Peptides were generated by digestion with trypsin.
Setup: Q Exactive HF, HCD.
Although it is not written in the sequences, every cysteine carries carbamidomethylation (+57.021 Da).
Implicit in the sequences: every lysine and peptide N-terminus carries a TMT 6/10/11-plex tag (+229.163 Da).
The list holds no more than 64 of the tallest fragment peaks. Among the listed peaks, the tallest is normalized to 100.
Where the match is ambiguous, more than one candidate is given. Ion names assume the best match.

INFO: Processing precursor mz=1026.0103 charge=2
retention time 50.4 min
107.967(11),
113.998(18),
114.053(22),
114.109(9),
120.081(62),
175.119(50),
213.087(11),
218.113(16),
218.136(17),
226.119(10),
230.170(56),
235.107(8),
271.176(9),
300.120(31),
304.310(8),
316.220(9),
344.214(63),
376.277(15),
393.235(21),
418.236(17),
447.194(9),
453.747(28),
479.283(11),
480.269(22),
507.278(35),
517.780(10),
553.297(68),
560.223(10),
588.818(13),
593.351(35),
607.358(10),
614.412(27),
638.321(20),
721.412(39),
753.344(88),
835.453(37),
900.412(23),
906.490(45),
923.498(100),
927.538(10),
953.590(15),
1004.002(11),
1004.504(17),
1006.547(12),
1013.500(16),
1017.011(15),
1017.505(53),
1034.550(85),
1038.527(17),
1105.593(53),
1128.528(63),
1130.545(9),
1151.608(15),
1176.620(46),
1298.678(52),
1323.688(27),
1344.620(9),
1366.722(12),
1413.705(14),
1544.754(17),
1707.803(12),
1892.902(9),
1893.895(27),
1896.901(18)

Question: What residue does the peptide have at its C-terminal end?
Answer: It is arginine (R).

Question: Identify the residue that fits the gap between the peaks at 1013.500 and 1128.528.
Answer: The peaks are 115.028 apart, matching aspartate (D) with residue mass 115.027.

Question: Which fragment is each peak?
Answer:
ion	m/z
immonium F	120.081
y1	175.119
tag ion	230.170
y2-NH3	271.176
a1	316.220
b1	344.214
a2	479.283
b2	507.278
y5	607.358
b3	638.321
b4	753.344
b5	900.412
y8	923.498
b6	1013.500
precursor-H2O 2+	1017.011
precursor-NH3 2+	1017.505
y9	1038.527
b7	1128.528
y10	1151.608
y11	1298.678
y12	1413.705
y13	1544.754
y14	1707.803

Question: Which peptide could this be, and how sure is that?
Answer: NYMDFLDSQTATFIR
Chance of being right: 99%

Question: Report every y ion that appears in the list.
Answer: y1, y5, y8, y9, y10, y11, y12, y13 and y14.